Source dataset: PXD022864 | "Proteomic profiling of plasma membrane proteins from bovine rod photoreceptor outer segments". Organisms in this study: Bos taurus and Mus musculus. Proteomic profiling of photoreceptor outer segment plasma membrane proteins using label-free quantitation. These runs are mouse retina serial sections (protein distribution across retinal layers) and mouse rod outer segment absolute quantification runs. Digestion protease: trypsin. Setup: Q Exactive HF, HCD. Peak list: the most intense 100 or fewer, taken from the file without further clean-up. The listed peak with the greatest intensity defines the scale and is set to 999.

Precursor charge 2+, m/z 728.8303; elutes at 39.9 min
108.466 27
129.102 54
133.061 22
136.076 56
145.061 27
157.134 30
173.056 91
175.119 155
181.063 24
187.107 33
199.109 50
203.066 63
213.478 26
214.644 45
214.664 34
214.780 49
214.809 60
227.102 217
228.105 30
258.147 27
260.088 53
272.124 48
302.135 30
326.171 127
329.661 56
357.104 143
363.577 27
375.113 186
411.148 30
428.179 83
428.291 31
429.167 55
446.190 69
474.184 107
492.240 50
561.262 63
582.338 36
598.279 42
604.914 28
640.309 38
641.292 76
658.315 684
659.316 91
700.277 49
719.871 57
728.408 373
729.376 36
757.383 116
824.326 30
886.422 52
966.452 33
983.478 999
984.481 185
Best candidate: GDSDVPEVPPSSDR
Confidence: confident, 99%
PTMs: none; Matched intensity: 74%; Bond coverage: 9 of 13; Protein: Phosphatidate cytidylyltransferase 1 (Cds1, P98191); Protein positions: 54-67; Order taken from the database: G1-D2, P10-D13
Peak identities:
y9 983.478
y6 658.315
internal PE 227.102
b4 375.113
y9 isotope 984.481
y1 175.119
b4-H2O 357.104
internal VPE 326.171
y7 757.383
b5 474.184
y6 isotope 659.316
b2 173.056
y6-NH3 641.292
a5 446.190
internal DS 203.066
y5 561.262
b3 260.088
y8 886.422
y9++ 492.240
internal PE-CO 199.109
b7 700.277
internal PSS 272.124
y6-H2O 640.309
y9-NH3 966.452
internal SDV 302.135
internal PE isotope 228.105
a2 145.061